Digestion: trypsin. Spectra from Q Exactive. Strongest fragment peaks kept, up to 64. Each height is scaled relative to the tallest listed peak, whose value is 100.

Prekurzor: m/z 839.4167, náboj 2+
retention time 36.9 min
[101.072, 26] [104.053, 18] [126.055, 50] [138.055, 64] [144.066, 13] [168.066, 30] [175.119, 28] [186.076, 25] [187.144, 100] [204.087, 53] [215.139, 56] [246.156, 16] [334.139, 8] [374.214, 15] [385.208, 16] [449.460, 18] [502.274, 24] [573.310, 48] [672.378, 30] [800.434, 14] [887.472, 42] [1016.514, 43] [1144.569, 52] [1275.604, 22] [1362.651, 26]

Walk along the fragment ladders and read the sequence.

The neutral mass calculated from the precursor m/z 839.4167 and charge 2+ is 1676.819 Da.

The y series goes from the C-terminus, and its starting value is water plus a proton (19.018):
y1 175.119: +156.101 = R
y2 246.156: +71.037 = A
y3 374.214: +128.058 = Q
y4 502.274: +128.060 = Q
y5 573.310: +71.036 = A
y6 672.378: +99.068 = V
y7 800.434: +128.056 = Q
y8 887.472: +87.038 = S
y9 1016.514: +129.042 = E
y10 1144.569: +128.055 = Q
y11 1275.604: +131.035 = M
y12 1362.651: +87.047 = S
Remainder from the last y ion to MH+: 315.18 = residues left unassigned

Result: (315.18 Da)SMQESQVAQQAR, incomplete where a mass is shown.

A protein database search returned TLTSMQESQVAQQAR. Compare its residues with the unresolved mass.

315.18 Da is TLT, whose residues add up to 315.179.
Calculated mass 1676.815 Da; observed 1676.819 Da.

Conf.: 0.99
What each peak is:
- 101.072: Imm-Q
- 104.053: Imm-M
- 175.119: y(1)
- 187.144: a(2)
- 215.139: b(2)
- 246.156: y(2)
- 374.214: y(3)
- 385.208: b(4)-18
- 502.274: y(4)
- 573.310: y(5)
- 672.378: y(6)
- 800.434: y(7)
- 887.472: y(8)
- 1016.514: y(9)
- 1144.569: y(10)
- 1275.604: y(11)
- 1362.651: y(12)